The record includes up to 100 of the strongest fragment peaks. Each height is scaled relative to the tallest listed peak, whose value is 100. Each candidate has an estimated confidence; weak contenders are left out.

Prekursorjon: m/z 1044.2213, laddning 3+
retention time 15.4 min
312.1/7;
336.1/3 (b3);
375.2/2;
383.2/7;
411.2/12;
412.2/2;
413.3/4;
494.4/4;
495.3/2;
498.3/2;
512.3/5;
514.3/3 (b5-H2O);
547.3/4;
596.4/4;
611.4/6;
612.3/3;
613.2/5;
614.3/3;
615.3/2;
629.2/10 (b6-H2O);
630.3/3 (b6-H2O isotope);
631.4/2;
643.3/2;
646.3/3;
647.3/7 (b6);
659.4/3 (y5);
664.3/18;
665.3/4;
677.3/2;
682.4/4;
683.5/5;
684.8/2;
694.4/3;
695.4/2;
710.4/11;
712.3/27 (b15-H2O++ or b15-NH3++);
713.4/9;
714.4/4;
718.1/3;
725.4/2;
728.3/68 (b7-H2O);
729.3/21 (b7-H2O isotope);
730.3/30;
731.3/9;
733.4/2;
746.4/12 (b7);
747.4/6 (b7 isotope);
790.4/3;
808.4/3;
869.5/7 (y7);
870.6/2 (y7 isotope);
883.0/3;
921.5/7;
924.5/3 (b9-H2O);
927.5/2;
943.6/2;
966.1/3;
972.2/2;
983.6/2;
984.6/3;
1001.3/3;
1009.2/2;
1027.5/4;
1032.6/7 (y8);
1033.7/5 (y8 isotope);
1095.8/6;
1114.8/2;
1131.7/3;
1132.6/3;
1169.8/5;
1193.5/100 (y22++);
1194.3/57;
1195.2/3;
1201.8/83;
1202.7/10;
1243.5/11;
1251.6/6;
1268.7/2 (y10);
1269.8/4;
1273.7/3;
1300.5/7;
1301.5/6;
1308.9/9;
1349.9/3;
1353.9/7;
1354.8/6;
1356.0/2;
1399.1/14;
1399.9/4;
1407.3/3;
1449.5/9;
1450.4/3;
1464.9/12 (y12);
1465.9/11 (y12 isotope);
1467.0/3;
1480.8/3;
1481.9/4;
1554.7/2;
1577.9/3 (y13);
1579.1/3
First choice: SM(ox)TPVDVPVTSPAAAILPVHVYPLPQQMR, 40% or other, 60%
Precursor neutral mass: 3129.642 Da

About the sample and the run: In terms of species, the sample is from Rattus norvegicus. The study looks for proteins that associate with the RNA-binding protein RNG140 (caprin2), which is involved in translational regulation. CHO cells stably expressing GFP or RNG140-GFP were immunoprecipitated with anti-GFP, and the co-precipitated proteins were identified by mass spectrometry. Anti-GFP agarose immunoprecipitation from cell lysates, PBS washes, SDS-PAGE with Coomassie staining, excision of gel slices, in-gel trypsin digestion, LC-MS/MS on an LTQ Orbitrap Elite. Proteins were cut into peptides with trypsin. Measured on LTQ Orbitrap Elite. The fragment scans are low resolution (about ±0.5 m/z).